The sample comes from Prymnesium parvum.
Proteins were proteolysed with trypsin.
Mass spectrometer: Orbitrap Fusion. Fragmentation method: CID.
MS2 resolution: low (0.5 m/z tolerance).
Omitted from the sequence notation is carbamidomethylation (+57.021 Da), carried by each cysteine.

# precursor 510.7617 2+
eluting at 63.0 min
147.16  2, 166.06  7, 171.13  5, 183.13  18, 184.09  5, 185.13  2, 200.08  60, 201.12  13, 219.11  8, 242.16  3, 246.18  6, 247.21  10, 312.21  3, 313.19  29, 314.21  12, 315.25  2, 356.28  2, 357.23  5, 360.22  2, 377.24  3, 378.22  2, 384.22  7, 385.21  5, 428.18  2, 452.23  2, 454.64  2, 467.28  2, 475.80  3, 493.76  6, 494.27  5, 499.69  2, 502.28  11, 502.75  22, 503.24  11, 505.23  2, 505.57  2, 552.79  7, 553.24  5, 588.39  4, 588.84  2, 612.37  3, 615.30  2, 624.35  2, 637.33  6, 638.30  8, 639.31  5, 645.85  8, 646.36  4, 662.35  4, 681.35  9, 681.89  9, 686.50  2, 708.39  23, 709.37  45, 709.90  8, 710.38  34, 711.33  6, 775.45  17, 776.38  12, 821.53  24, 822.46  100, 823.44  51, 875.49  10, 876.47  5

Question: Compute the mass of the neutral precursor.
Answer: It comes to 1019.509 Da, via (m/z − 1.00728) × 2.

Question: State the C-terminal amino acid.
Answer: Residue: lysine (K).

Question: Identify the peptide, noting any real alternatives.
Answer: AQLAEMMVK (99%)

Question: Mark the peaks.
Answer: 147.16 = y1 | 183.13 = b2-NH3 | 200.08 = b2 | 246.18 = y2 | 313.19 = b3 | 360.22 = y3-NH3 | 377.24 = y3 | 384.22 = b4 | 637.33 = y5 | 708.39 = y6 | 775.45 = b7 | 821.53 = y7

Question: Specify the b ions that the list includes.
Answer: b2, b3, b4 and b7.

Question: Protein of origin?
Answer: Clathrin heavy chain (AB1Y20_005212, A0AB34J4Q6), residues 515 to 523.